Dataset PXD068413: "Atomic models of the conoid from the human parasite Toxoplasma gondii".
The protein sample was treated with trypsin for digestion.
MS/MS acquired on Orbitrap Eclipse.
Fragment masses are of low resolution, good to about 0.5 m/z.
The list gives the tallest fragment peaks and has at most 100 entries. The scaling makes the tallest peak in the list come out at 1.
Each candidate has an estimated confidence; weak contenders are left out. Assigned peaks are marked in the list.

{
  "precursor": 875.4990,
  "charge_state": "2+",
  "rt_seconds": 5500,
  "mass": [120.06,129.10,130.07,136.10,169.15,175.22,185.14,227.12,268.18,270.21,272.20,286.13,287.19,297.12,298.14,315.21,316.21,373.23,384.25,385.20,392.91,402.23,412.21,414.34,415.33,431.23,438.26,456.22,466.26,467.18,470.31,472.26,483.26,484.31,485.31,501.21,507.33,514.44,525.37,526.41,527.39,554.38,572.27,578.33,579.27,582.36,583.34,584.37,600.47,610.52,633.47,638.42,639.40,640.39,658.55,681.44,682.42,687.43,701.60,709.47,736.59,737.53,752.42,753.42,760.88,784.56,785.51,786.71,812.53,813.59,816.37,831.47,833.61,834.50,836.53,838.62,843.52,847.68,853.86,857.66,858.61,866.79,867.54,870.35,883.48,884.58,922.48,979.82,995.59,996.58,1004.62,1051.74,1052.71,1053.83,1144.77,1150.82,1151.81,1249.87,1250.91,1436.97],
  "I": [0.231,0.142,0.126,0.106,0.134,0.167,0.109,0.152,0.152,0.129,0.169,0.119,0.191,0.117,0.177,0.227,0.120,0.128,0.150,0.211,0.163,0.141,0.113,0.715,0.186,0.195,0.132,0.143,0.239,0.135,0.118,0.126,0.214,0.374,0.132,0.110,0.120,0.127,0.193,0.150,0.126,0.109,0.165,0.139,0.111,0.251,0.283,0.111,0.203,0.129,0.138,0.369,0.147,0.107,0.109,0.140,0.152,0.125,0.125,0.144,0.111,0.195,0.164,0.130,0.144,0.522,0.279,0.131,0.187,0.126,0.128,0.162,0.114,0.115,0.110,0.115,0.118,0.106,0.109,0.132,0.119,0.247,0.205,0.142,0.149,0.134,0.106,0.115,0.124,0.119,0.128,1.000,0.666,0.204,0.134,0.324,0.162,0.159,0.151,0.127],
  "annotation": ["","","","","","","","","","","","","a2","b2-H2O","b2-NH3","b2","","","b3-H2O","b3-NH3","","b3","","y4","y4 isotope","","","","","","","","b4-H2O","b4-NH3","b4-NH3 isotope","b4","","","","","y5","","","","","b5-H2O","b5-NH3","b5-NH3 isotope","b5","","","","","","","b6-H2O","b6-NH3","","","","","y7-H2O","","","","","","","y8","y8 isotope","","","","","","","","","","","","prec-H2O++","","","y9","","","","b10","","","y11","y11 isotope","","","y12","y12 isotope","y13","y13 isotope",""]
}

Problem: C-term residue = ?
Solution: Lysine [K].

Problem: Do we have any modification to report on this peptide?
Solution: The answer is no.

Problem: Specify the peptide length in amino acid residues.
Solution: The peptide is 17 residues long.

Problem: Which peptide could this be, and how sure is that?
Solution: QWSVVVPAAGDLIPVAK, 99%

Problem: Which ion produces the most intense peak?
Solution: The peak at m/z 1051.74 is assigned to y11, which represents the last 11 residues (PAAGDLIPVAK), charge 1+.